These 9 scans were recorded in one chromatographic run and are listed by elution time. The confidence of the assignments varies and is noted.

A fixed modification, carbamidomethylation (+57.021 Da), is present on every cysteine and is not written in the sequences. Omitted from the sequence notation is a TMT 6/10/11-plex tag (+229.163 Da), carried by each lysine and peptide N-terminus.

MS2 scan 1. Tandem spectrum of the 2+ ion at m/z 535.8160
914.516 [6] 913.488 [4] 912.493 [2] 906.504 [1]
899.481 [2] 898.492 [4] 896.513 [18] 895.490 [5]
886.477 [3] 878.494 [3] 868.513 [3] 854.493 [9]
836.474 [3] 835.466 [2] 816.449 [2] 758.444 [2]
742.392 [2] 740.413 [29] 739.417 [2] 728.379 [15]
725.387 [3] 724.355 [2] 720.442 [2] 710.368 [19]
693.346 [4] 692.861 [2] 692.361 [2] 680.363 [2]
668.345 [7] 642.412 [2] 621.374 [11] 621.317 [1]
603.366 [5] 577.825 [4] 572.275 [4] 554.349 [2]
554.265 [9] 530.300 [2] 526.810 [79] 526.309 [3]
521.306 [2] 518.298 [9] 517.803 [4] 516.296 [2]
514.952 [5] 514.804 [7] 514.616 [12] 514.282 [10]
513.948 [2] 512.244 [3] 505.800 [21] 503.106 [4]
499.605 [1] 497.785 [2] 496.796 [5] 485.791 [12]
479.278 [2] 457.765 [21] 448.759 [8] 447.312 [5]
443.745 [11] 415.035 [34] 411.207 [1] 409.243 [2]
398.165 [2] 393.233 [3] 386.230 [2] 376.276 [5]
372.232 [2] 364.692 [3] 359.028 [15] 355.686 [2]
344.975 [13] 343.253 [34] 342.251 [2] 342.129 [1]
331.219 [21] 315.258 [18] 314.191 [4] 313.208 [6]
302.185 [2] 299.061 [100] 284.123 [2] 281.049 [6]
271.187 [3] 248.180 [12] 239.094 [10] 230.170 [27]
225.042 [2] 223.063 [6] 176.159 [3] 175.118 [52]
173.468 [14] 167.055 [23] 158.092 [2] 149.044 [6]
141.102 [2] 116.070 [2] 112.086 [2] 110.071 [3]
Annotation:
- y1 +R, 175.118
- y2 +R, 331.219
- y6, 728.379
- y6++, 364.692
- b1 +I, 343.253
- b3 +PN, 554.349
- b5 +AD, 740.413
- b6 +R, 896.513
- b6++, 448.759
- y1-NH3, 158.092
- y2-H2O, 313.208
- y2-NH3, 314.191
- y6-H2O, 710.368
- y6-H2O++, 355.686
- b6-H2O, 878.494
- a1, 315.258
- a6, 868.513
- prec-H2O++, 526.810
- PNAD internal, 398.165
- PNADR internal, 554.265
- imm. R-NH3, 112.086
- whole tag, 230.170
Hits:
#1 IPNADRR (tentative)

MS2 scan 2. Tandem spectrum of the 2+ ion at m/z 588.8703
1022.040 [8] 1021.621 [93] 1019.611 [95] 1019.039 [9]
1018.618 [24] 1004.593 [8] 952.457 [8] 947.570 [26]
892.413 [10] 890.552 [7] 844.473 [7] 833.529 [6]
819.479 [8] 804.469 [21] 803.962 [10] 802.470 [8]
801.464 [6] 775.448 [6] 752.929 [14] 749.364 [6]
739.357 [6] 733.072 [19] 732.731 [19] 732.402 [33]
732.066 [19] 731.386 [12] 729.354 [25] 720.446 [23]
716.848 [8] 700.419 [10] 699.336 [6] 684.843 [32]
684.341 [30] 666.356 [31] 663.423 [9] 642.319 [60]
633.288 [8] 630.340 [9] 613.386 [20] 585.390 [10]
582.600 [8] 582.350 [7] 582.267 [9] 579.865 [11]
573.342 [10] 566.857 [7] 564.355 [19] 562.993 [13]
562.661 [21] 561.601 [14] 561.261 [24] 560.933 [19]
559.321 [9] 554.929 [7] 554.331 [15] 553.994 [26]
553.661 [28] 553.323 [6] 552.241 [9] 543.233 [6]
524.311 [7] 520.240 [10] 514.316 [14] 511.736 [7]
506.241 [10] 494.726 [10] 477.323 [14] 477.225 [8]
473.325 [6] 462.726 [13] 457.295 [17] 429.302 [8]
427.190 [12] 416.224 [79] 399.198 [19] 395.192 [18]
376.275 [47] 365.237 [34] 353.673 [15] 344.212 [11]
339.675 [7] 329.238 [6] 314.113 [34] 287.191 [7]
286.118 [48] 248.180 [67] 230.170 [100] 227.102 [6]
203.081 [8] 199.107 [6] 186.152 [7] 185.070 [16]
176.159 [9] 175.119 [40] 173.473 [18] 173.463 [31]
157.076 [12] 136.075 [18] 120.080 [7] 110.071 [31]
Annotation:
- y1 +K, 376.275
- y2 +T, 477.323
- y3 +S, 564.355
- y4 +V, 663.423
- y5 +G, 720.446
- y6 +L, 833.529
- y7 +G, 890.552
- b1 +G, 287.191
- b2 +G, 344.212
- b3 +L, 457.295
- b4 +G, 514.316
- b5 +V, 613.386
- b6 +S, 700.419
- b7 +T, 801.464
- a3, 429.302
- a5, 585.390
- prec-H2O++, 579.865
- whole tag, 230.170
Hits:
#1 GGLGVSTK (fairly confident)
Elemental formula: C46[13C]8H95N11[15N]2O15
Bonds covered: 7 of 7

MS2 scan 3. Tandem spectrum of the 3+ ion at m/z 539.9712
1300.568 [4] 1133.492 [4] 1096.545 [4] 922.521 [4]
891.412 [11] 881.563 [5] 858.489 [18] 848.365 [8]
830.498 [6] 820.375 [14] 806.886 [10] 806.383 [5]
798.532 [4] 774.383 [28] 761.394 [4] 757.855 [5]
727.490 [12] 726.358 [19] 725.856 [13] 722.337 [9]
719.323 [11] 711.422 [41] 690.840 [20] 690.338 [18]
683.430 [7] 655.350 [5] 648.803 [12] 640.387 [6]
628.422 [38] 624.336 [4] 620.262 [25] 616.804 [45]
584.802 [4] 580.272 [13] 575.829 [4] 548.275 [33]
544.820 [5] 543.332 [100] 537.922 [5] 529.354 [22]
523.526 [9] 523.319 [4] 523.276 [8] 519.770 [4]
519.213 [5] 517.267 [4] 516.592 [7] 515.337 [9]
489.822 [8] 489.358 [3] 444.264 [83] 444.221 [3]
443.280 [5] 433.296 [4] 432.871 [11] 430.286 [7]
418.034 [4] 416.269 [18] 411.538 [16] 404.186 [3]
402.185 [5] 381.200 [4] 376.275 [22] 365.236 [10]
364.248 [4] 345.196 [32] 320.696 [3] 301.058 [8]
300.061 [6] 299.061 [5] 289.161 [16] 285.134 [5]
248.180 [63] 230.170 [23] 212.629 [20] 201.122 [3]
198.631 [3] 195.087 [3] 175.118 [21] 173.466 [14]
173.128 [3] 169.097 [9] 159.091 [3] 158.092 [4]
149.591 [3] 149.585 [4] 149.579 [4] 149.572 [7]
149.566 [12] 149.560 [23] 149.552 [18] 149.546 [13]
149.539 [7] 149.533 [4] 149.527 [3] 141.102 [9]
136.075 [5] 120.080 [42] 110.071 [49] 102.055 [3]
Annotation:
- y1 +R, 175.118
- y2 +N, 289.161
- y3 +D, 404.186
- y4 +D, 519.213
- y5 +T, 620.262
- y6 +V, 719.323
- y7 +T, 820.375
- y8 +A, 891.412
- b2 +TV, 430.286
- b3 +V, 529.354
- b4 +V, 628.422
- b5 +V, 727.490
- b6 +A, 798.532
- y1-NH3, 158.092
- b7-H2O, 881.563
- whole tag, 230.170
Hits:
#1 TVVVVATVTDDNR (confident)
Elemental formula: C66[13C]4H121N18[15N]O24
Bonds covered: 11 of 12

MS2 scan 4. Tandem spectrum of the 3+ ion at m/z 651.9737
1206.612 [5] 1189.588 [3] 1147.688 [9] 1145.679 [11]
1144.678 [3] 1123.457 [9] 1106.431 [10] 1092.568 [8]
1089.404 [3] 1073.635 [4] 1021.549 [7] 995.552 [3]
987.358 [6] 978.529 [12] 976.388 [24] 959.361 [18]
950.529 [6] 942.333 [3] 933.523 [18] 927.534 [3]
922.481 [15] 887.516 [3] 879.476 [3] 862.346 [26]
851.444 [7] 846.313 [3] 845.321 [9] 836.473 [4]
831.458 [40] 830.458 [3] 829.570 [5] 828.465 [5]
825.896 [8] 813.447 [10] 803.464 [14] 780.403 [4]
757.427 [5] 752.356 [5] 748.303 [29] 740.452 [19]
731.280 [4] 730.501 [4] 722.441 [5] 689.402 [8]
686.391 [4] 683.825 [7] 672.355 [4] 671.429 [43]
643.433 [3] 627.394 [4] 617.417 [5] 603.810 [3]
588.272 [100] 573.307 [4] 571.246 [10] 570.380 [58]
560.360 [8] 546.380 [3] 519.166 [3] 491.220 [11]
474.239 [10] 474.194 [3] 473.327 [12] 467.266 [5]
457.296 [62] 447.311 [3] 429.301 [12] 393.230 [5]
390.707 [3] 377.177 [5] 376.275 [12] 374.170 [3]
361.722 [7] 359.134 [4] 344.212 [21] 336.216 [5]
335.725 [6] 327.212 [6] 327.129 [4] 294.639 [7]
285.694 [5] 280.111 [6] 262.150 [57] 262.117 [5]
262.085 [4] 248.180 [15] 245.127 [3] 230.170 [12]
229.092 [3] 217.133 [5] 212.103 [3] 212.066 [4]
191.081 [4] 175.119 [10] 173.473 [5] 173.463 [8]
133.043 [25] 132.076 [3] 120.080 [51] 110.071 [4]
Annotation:
- y1 +R, 175.119
- y2 +S, 262.150
- y3 +D, 377.177
- y4 +N, 491.220
- y5 +P, 588.272
- y5++, 294.639
- y6 +C, 748.303
- y7 +N, 862.346
- y8 +N, 976.388
- y9 +F, 1123.457
- b1 +N, 344.212
- b2 +I, 457.296
- b3 +L, 570.380
- b4 +T, 671.429
- b5 +C, 831.458
- b6 +F, 978.529
- b7 +N, 1092.568
- b8 +N, 1206.612
- y2-NH3, 245.127
- y4-NH3, 474.194
- y5-NH3, 571.246
- y6-NH3, 731.280
- y7-NH3, 845.321
- y8-NH3, 959.361
- y9-NH3, 1106.431
- b5-H2O, 813.447
- b8-NH3, 1189.588
- a2, 429.301
- a4, 643.433
- a5, 803.464
- a6, 950.529
- PN internal, 212.103
- NN internal, 229.092
- TC internal, 262.085
- FN internal, 262.117
- PND internal, 327.129
- imm. F, 120.080
- imm. C(cam), 133.043
- whole tag, 230.170
Hits:
#1 NILTCFNNCPNDSR (confident)
Elemental formula: C77[13C]4H129N24[15N]O27S2
Bonds covered: 13 of 13
Likely also present: EDVLAAVK (2+), giving y1 376.275, b2 474.239, y3 546.380, b3 573.307, y4 617.417, b4 686.391, y5 730.501, b5 757.427, b6 828.465, y6 829.570, b7 927.534

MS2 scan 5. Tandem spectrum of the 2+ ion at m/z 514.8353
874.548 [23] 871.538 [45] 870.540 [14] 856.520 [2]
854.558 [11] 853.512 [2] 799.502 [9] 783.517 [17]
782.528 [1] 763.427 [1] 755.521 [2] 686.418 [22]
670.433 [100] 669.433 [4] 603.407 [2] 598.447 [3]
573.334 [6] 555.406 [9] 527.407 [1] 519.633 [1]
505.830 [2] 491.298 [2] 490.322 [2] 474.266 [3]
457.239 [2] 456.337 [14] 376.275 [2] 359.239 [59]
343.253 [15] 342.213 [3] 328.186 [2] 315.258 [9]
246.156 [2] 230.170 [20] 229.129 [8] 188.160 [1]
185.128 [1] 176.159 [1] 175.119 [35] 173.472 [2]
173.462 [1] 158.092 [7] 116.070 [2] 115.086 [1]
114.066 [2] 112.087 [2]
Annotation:
- y1 +R, 175.119
- y2 +A, 246.156
- y3 +I, 359.239
- y4 +D, 474.266
- y5 +V, 573.334
- y6 +L, 686.418
- b1 +I, 343.253
- b2 +L, 456.337
- b3 +V, 555.406
- b4 +D, 670.433
- b5 +I, 783.517
- b6 +A, 854.558
- y1-NH3, 158.092
- y2-NH3, 229.129
- y3-NH3, 342.213
- y4-NH3, 457.239
- a1, 315.258
- a3, 527.407
- a5, 755.521
- prec-H2O++, 505.830
- IA internal, 185.128
- LVD internal, 328.186
- imm. R-NH3, 112.087
- whole tag, 230.170
Hits:
#1 ILVDIAR (confident)
Elemental formula: C44[13C]4H86N11[15N]O12
Bonds covered: 6 of 6

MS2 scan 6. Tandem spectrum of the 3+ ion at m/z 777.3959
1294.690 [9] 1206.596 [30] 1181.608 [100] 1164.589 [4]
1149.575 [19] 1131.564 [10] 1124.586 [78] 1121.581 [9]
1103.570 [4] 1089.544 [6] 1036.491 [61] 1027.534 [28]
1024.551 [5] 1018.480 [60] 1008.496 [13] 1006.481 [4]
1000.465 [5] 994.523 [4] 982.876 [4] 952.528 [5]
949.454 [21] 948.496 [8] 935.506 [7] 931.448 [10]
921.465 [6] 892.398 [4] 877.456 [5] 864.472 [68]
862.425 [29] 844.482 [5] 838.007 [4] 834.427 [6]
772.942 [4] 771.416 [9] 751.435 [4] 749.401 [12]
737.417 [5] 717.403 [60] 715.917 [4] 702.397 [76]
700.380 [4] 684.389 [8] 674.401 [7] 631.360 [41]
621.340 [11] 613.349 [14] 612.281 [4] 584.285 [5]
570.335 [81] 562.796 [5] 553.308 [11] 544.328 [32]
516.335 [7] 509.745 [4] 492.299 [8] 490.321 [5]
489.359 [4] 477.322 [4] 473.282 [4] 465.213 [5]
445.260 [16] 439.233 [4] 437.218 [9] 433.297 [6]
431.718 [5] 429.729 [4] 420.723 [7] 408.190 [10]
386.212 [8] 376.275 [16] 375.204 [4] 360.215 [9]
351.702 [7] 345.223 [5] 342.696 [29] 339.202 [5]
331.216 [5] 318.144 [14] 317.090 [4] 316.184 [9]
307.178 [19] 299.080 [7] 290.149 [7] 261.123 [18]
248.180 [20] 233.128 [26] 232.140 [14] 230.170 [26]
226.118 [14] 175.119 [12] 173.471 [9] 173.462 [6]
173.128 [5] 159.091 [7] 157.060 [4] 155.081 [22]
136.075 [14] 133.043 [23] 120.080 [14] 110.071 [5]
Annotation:
- y1 +R, 175.119
- y2 +G, 232.140
- y3 +I, 345.223
- y4 +Q, 473.282
- y5 +P, 570.335
- y6 +F, 717.403
- y7 +F, 864.472
- y8 +Y, 1027.534
- y9 +P, 1124.586
- y9++, 562.796
- y10 +G, 1181.608
- y11 +I, 1294.690
- b1 +T, 331.216
- b2 +N, 445.260
- b3 +V, 544.328
- b4 +S, 631.360
- b5 +A, 702.397
- b6 +C, 862.425
- b7 +S, 949.454
- b8 +S, 1036.491
- b9 +I, 1149.575
- b10 +G, 1206.596
- y5-NH3, 553.308
- y6-NH3, 700.380
- y10-NH3, 1164.589
- b4-H2O, 613.349
- b5-H2O, 684.389
- b7-H2O, 931.448
- b8-H2O, 1018.480
- b9-H2O, 1131.564
- a3, 516.335
- a5, 674.401
- a6, 834.427
- a7, 921.465
- a8, 1008.496
- a9, 1121.581
- GP internal, 155.081
- PQ internal, 226.118
- PY-CO internal, 233.128
- PY internal, 261.123
- GPY internal, 318.144
- PQI internal, 339.202
- PYF internal, 408.190
- GPYF internal, 465.213
- imm. F, 120.080
- imm. C(cam), 133.043
- imm. Y, 136.075
- whole tag, 230.170
Hits:
#1 TNVSACSSIGPYFFPQIGR (confident)
Elemental formula: C102[13C]4H161N26[15N]O30S
Bonds covered: 18 of 18

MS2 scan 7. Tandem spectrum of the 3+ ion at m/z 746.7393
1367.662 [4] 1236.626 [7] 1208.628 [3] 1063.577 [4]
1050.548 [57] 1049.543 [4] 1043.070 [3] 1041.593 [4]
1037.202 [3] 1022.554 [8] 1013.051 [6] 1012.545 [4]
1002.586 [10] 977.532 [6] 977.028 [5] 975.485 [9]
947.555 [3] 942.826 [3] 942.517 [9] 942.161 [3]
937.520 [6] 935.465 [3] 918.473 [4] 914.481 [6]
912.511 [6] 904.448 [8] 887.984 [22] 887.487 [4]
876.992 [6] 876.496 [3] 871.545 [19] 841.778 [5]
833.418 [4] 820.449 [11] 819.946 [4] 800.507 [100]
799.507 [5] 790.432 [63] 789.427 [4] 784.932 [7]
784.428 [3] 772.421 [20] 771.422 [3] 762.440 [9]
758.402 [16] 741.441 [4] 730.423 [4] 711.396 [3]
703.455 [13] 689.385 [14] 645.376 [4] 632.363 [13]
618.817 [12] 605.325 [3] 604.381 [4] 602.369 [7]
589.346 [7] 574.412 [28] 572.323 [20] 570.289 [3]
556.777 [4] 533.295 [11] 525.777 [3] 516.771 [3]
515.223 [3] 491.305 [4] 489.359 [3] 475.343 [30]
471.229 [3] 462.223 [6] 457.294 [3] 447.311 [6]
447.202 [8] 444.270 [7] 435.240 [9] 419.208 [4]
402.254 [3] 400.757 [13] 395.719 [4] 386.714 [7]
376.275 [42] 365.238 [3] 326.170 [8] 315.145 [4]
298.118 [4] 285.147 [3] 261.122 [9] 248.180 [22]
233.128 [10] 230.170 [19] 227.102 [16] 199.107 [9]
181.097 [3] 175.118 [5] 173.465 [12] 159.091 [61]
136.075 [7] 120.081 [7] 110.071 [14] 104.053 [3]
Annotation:
- y1 +K, 376.275
- y2 +V, 475.343
- y3 +V, 574.412
- y4 +E, 703.455
- y5 +P, 800.507
- y5++, 400.757
- y6 +A, 871.545
- y7 +M, 1002.586
- b2 +AT, 402.254
- b3 +M, 533.295
- b4 +V, 632.363
- b5 +G, 689.385
- b6 +T, 790.432
- b7 +P, 887.487
- b8 +Y, 1050.548
- b9 +W, 1236.626
- b10 +M, 1367.662
- b6-H2O, 772.421
- a6, 762.440
- a8, 1022.554
- a9, 1208.628
- TP-H2O internal, 181.097
- TP internal, 199.107
- PE internal, 227.102
- PY-CO internal, 233.128
- PY internal, 261.122
- PEV internal, 326.170
- PYW internal, 447.202
- imm. M, 104.053
- imm. Y, 136.075
- imm. W, 159.091
- whole tag, 230.170
Hits:
#1 ATMVGTPYWMAPEVVK (confident)
Elemental formula: C98[13C]8H166N20[15N]2O26S2
Bonds covered: 14 of 15

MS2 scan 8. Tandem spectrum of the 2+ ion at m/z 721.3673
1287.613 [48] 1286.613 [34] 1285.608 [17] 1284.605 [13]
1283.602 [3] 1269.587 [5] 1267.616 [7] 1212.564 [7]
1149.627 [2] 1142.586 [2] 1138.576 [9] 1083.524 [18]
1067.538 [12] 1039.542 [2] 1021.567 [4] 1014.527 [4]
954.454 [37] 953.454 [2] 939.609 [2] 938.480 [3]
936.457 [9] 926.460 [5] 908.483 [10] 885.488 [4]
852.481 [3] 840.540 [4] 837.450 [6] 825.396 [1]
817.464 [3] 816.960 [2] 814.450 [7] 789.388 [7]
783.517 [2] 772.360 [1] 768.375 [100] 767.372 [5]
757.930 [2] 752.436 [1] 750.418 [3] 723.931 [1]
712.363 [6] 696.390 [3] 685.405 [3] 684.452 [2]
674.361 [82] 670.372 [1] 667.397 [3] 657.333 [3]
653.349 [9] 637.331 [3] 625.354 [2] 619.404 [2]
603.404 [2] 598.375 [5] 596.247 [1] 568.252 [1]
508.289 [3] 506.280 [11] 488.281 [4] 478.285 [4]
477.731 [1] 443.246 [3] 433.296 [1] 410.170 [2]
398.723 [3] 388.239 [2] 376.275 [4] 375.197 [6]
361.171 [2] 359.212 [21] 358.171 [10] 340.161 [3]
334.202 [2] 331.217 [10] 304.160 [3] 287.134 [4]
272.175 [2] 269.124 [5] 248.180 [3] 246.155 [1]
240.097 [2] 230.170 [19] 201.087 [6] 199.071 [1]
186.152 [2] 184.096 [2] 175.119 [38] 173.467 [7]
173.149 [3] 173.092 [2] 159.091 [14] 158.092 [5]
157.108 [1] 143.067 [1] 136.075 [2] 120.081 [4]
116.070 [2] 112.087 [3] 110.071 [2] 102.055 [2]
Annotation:
- y1 +R, 175.119
- y2 +E, 304.160
- y3 +A, 375.197
- y4 +I, 488.281
- y5 +W, 674.361
- y6 +D, 789.388
- y7 +F, 936.457
- y8 +F, 1083.524
- b1 +E, 359.212
- b2 +F, 506.280
- b3 +F, 653.349
- b4 +D, 768.375
- b5 +W, 954.454
- b6 +I, 1067.538
- b7 +A, 1138.576
- b8 +E, 1267.616
- y1-H2O, 157.108
- y1-NH3, 158.092
- y2-NH3, 287.134
- y3-NH3, 358.171
- y5-NH3, 657.333
- y6-NH3, 772.360
- a1, 331.217
- a2, 478.285
- a3, 625.354
- a5, 926.460
- a6, 1039.542
- prec-H2O++, 712.363
- AE-CO internal, 173.092
- AE internal, 201.087
- FFD internal, 410.170
- FFDW internal, 596.247
- imm. E, 102.055
- imm. R-NH3, 112.087
- imm. F, 120.081
- imm. W, 159.091
- whole tag, 230.170
Hits:
#1 EFFDWIAER (confident)
Elemental formula: C66[13C]4H97N14[15N]O18
Bonds covered: 8 of 8

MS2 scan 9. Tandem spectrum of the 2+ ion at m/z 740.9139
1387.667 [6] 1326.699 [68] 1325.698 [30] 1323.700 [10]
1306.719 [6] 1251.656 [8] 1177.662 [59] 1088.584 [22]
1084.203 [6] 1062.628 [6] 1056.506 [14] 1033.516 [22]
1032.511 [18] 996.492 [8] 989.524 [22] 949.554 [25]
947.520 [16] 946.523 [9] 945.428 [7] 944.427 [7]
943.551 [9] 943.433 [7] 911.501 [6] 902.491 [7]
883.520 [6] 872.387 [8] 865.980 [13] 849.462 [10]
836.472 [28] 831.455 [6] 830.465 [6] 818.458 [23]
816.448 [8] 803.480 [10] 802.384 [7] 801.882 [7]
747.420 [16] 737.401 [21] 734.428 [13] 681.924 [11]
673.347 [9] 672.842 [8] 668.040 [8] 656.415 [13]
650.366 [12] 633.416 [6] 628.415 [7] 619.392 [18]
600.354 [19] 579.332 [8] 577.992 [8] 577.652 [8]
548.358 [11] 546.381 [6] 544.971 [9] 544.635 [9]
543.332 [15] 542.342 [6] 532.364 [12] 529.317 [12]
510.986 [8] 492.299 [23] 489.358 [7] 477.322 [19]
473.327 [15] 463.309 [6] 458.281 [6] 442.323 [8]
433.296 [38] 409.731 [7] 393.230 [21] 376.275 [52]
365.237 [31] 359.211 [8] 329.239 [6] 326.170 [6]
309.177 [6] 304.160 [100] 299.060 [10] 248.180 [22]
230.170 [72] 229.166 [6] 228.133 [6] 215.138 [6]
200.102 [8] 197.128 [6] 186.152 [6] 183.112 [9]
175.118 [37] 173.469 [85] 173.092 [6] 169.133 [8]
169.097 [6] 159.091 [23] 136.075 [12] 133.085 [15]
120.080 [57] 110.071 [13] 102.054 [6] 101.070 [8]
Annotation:
- y1 +R, 175.118
- y2 +E, 304.160
- y7, 831.455
- y8 +A, 902.491
- y9 +S, 989.524
- y10 +V, 1088.584
- b1 +Y, 393.230
- b2 +V, 492.299
- b3 +S, 579.332
- b4 +A, 650.366
- b5 +S, 737.401
- b6 +V, 836.472
- b7 +I, 949.554
- b8 +L, 1062.628
- b9 +D, 1177.662
- b6-H2O, 818.458
- a1, 365.237
- imm. E, 102.054
- imm. Y, 136.075
- whole tag, 230.170
Hits:
#1 YVSASVILDER (confident)
Elemental formula: C63[13C]4H110N15[15N]O21
Bonds covered: 10 of 10

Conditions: Sample source (organism): Thermochaetoides thermophila. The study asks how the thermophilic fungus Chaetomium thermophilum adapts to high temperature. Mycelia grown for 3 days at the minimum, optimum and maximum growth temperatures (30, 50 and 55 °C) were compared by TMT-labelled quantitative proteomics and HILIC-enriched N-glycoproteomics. Sample details: strain: CGMCC 3.17990; material: mycelium; medium: CCM medium; time: 3 days growth; temperature: 30, 50 and 55 °C mixed in one TMT set; fraction: 17. The proteins underwent trypsin digestion. Fragment spectra were generated by HCD and measured on Q Exactive Plus.